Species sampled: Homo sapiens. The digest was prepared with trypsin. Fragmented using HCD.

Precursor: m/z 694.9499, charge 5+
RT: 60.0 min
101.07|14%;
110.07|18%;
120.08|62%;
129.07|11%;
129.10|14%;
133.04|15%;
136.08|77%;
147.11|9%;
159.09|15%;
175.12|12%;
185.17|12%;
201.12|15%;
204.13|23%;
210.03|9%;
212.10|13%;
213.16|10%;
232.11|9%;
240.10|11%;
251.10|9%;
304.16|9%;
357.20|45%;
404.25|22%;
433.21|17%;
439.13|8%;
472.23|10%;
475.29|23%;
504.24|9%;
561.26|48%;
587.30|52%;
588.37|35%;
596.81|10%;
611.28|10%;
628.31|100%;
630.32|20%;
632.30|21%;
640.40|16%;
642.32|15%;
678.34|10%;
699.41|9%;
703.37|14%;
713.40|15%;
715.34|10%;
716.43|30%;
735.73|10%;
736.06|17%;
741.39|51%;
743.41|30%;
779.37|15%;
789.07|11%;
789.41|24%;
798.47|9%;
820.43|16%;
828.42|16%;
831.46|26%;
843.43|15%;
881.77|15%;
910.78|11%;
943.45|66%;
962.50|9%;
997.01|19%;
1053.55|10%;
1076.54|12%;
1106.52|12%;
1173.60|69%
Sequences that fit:
1. VERENLSDYC[Carbamidomethyl]VLGQRPMHLPNMN[Deamidated]QLASLGK (95%)
Modified residues: carbamidomethylation on C10 and deamidation on N23
Monoisotopic mass: 3469.6905 Da
Backbone bonds with an ion: 18 of 29
Protein: DNA-binding protein SATB2 (SATB2, Q9UPW6)
Residues: 237-266
Order taken from the database: V1-N5, G13-L19, S27-L28
Assigned peaks:
ion	m/z
b5+	628.31
imm Y	136.08
y11+	1173.60
b8+	943.45
y11++	587.30
b6+	741.39
y6+	588.37
y7+	716.43
y8+	831.46
y21+++ M+1	789.41
y5+	475.29
y2+	204.13
y4+	404.25
y18++	997.01
imm H	110.07
y20+++ M+1	736.06
b7+	828.42
a6+	713.40
y22+++	843.43
a2+	201.12
y23+++	881.77
imm C(cam)	133.04
imm Q	101.07
y1-H2O+	129.10
y13-H2O++	703.37
internal-PN	212.10
b9+	1106.52
internal-VL-CO	185.17
y10+	1076.54
y21+++	789.07
y24+++	910.78
internal-VL	213.16
y19++	1053.55
b5-NH3+	611.28
y20+++	735.73
b8++	472.23
y9+	962.50
y1+	147.11
y7-NH3+	699.41
internal-DYC[Carbamidomethyl]	439.13